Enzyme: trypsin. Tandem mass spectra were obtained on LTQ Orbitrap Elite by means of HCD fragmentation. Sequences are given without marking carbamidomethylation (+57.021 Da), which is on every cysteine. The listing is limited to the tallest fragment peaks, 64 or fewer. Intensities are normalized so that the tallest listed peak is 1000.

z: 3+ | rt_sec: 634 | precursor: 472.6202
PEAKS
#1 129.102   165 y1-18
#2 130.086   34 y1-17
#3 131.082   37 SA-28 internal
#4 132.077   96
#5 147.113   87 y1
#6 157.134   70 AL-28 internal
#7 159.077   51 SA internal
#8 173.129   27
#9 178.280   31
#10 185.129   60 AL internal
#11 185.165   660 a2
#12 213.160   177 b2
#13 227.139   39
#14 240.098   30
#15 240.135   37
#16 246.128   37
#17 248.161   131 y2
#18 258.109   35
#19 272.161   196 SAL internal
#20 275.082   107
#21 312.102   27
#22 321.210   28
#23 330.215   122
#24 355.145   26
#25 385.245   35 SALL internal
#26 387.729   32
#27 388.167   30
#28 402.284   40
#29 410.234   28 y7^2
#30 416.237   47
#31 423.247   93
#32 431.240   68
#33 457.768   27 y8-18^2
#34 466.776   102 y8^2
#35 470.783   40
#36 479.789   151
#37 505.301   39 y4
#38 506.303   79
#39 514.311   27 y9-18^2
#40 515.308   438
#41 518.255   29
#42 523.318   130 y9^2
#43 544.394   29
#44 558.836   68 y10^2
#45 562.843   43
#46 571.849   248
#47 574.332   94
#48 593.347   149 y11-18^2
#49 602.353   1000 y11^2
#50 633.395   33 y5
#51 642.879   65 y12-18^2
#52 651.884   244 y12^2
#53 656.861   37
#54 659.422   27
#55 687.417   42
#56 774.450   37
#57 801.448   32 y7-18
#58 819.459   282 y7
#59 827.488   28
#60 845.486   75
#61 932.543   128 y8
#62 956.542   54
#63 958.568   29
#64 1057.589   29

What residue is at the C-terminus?
Lysine (K)

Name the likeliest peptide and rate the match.
#1 LVSALLGEKKETK - 99%
Apparently also in the isolation window: NCLALADDRKLK/3 at m/z 472.93, with b2 275.082, b3 388.167, y4 544.394, y5 659.422, y6 774.450, y7 845.486, y8 958.568